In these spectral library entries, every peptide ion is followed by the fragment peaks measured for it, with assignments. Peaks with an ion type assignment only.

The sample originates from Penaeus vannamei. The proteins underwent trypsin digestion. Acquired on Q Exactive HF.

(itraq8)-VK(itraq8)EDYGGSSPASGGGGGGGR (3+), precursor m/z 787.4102
175.118 56 y1
404.279 56 b1
415.195 14 y11²⁺
483.312 14 b3²⁺
540.826 100 b4²⁺
574.269 24 y8
622.353 17 b5²⁺
661.300 41 y9
679.380 71 b7²⁺
722.894 17 b8²⁺
732.336 20 y10
757.407 29 b9-H2O²⁺
766.403 17 b9²⁺
781.398 17 precursor-H2O³⁺
829.393 84 y11
916.415 22 y12
1003.461 14 y13
1117.498 20 y15
1280.563 50 y16
Conf.: 0.99

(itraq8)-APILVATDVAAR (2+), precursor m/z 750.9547
158.093 3 y1-NH3
175.119 21 y1
183.149 5 int PI-CO
211.144 6 int PI
324.227 4 int PIL
348.252 11 a1
376.247 100 b1
416.261 29 y4
586.384 4 b3
632.334 3 y6
699.468 3 b4
703.370 7 y7
802.440 9 y8
915.524 8 y9
1125.661 68 y11
Conf.: 0.99

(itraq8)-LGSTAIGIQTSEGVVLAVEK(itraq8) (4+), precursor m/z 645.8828
101.071 8 immonium Q
412.251 15 int IGIQ
418.293 28 b1
451.315 100 y1
562.347 23 b3
580.359 58 y2
663.396 16 b4
679.429 34 y3
716.419 9 b5-H2O
734.436 49 b5
750.466 32 y4
847.517 25 b6
863.553 18 y5
904.538 49 b7
962.615 9 y6
1017.622 17 b8
1145.681 8 b9
Conf.: 0.99

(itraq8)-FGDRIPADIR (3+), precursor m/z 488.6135
112.087 6 immonium R-NH3
158.092 6 y1-NH3
175.119 32 y1
271.175 5 y2-NH3
284.121 5 int PAD
288.203 100 y2
390.718 13 b4²⁺
553.312 7 y5-H2O
571.319 8 y5
588.818 34 b8²⁺
624.324 5 b3
763.397 5 b4-NH3
Conf.: 0.99

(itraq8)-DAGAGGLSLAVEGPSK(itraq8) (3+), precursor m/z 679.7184
171.113 16 int GL
183.112 11 int LS-H2O
201.124 15 int LS
229.118 14 int VE
318.205 35 y3²⁺
420.238 22 b1
451.315 73 y1
538.346 33 y2
619.332 24 b4
635.402 77 y3
676.356 20 b5
692.423 100 y4
733.376 61 b6
803.460 16 y5-H2O
821.466 37 y5
846.456 29 b7
915.483 88 b8-H2O
920.531 17 y6
933.494 53 b8
1028.569 13 b9-H2O
1046.581 17 b9
1117.612 39 b10
Conf.: 0.99